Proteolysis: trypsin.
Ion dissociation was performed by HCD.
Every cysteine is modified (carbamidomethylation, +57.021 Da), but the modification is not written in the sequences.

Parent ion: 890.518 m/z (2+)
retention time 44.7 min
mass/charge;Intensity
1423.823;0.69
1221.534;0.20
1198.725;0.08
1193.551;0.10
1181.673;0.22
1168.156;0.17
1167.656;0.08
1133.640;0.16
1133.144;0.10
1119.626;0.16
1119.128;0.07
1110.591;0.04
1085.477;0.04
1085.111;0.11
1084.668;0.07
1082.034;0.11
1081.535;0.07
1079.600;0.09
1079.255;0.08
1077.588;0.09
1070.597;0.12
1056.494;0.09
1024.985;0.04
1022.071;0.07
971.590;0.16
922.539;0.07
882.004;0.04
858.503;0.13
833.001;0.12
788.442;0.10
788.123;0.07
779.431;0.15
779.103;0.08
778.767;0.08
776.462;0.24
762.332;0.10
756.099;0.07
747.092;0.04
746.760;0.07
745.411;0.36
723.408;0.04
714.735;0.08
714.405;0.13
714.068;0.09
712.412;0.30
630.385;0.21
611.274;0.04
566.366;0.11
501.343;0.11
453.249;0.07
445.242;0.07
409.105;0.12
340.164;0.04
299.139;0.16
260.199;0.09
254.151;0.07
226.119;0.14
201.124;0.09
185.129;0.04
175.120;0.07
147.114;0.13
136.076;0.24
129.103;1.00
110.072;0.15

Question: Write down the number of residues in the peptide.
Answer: Peptide length = 16 residues.

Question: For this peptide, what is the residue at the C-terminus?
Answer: Lysine (K)

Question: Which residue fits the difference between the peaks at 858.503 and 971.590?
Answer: Peak-to-peak difference 113.087; matches leucine or isoleucine (L/I), residue mass 113.084.

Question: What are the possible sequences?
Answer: {"DLKPQNLLIN(+0.98)ELGAIK": 0.99}

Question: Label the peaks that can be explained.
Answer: 147.114 y1 +K, 260.199 y2 +I, 501.343 y5 +LGA, 630.385 y6 +E, 745.411 y7 +N(+0.98), 858.503 y8 +I, 971.590 y9 +L, 1084.668 y10 +L, 1198.725 y11 +N, 1423.823 y13 +PQ, 712.412 y13++, 776.462 y14++ +K, 833.001 y15++ +L, 922.539 b8, 129.103 y1-H2O, 1181.673 y11-NH3, 201.124 a2, 882.004 prec-NH3++, 340.164 internal-PQN, 453.249 internal-PQNL

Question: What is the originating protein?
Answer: Cyclin-dependent kinase 3 (CDK3, Q00526), residues 127 to 142.

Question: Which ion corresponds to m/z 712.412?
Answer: m/z 712.412 is due to y13++, that is, the last 13 residues (PQNLLINELGAIK), charge 2+.

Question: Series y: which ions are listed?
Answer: y1, y2, y5, y6, y7, y8, y9, y10, y11, y13, y14 and y15.

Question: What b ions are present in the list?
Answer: b8.